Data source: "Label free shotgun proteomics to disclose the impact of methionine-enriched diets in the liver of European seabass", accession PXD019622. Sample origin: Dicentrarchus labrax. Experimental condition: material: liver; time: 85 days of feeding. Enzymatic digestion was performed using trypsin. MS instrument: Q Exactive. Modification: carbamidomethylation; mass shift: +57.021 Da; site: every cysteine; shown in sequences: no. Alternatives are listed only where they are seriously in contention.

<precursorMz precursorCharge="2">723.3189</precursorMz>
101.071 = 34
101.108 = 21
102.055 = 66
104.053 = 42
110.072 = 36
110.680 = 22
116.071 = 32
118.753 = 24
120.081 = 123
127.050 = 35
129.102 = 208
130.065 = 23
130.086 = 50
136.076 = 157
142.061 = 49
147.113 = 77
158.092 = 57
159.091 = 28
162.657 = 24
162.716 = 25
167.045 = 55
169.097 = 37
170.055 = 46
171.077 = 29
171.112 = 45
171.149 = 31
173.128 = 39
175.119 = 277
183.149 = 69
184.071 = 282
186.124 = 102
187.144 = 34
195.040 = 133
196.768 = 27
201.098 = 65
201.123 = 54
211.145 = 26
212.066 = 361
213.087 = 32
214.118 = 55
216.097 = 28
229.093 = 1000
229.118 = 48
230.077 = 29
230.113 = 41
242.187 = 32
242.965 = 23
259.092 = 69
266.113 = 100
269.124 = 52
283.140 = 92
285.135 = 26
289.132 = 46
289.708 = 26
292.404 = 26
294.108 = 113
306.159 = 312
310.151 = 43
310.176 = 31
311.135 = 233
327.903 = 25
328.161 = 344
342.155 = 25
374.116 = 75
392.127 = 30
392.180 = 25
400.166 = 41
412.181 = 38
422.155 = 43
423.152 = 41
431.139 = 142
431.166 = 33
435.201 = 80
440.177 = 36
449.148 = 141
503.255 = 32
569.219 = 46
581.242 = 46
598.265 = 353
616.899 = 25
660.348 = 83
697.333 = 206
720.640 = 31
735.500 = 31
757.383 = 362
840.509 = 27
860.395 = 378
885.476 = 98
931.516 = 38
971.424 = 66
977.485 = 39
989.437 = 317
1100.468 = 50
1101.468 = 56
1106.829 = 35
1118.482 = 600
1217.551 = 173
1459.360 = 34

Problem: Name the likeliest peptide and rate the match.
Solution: NNVEEYVYEMR
Certainty: secure, 99%

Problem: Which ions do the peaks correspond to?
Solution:
- b2, 229.093
- y8, 1118.482
- y6, 860.395
- b2-NH3, 212.066
- y4, 598.265
- b3, 328.161
- y7, 989.437
- y2, 306.159
- y1, 175.119
- b3-NH3, 311.135
- y5, 697.333
- y9, 1217.551
- Y immonium, 136.076
- internal NV-CO, 186.124
- y3, 435.201
- internal EE, 259.092
- y7-H2O, 971.424
- E immonium, 102.055
- a2, 201.098
- y1-NH3, 158.092
- y8-H2O isotope, 1101.468
- internal NV, 214.118
- internal VE-CO, 201.123
- y8-H2O, 1100.468
- internal VE, 229.118
- b5-NH3, 569.219
- y2-NH3, 289.132
- y4-NH3, 581.242
- internal EEY, 422.155
- b3-H2O, 310.151
- M immonium, 104.053
- b4-NH3, 440.177
- internal EYV, 392.180

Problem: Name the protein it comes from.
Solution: Heat shock protein 4a (hspa4a, A0A8C4EHN0), residues 619 to 629.

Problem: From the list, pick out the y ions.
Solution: y1, y2, y3, y4, y5, y6, y7, y8 and y9.